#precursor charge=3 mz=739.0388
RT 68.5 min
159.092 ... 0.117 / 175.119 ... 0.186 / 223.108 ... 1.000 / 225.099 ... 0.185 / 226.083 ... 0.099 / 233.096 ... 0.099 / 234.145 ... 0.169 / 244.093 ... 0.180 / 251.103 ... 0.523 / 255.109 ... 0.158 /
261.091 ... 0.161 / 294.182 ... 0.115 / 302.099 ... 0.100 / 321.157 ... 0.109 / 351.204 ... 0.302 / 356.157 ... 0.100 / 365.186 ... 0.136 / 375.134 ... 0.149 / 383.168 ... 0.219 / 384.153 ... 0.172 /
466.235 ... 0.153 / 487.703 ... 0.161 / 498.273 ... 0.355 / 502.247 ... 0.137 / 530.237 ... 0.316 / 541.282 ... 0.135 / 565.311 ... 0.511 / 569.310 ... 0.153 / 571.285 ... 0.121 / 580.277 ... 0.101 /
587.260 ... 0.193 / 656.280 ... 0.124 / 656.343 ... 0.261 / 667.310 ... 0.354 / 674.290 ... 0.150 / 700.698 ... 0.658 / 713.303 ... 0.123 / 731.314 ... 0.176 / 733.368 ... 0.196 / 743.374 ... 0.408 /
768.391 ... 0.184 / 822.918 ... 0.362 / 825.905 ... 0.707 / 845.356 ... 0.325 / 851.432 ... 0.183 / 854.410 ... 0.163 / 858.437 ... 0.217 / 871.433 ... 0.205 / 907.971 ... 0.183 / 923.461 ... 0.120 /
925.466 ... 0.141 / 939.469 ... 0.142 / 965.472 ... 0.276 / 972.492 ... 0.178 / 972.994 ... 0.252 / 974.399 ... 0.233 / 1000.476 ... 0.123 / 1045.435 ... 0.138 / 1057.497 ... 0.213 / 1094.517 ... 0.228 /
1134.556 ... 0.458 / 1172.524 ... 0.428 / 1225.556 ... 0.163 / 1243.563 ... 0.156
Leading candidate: DREVAPAWRPNGSVDVQYR [almost certain]
Molecular formula: C96H147N31O30 | Theoretical neutral mass: 2214.0930 Da | Precursor error: +0.7 ppm | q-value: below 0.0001 | Precursor neutral mass: 2214.095 Da
What each peak is: immonium W at 159.09 | y1 at 175.12 | b2-NH3 at 255.11 | y2-NH3 at 321.16 | internal-PNGS at 356.16 | b3-H2O at 383.17 | b3-NH3 at 384.15 | b9(2+) at 541.28 | y4 at 565.31 | b5 at 571.29 | y18(3+) at 700.70 | parent-NH3(3+) at 733.37 | b14(2+) at 768.39 | y14(2+) at 822.92 | b15(2+) at 825.91 | y15(2+) at 858.44 | y16(2+) at 907.97 | y8 at 923.46 | b17(2+) at 939.47 | y17(2+) at 972.49 | y17(2+) M+1 at 972.99 | y10 at 1134.56

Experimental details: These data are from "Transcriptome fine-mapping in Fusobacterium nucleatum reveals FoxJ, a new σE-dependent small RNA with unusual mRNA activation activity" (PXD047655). The material is from Fusobacterium nucleatum subsp. nucleatum ATCC 23726. Conditions of this sample: strain: ATCC 23726; material: cells; genome: NZ_CP028109.1. Digestion: trypsin. Acquisition: HCD on Orbitrap Fusion.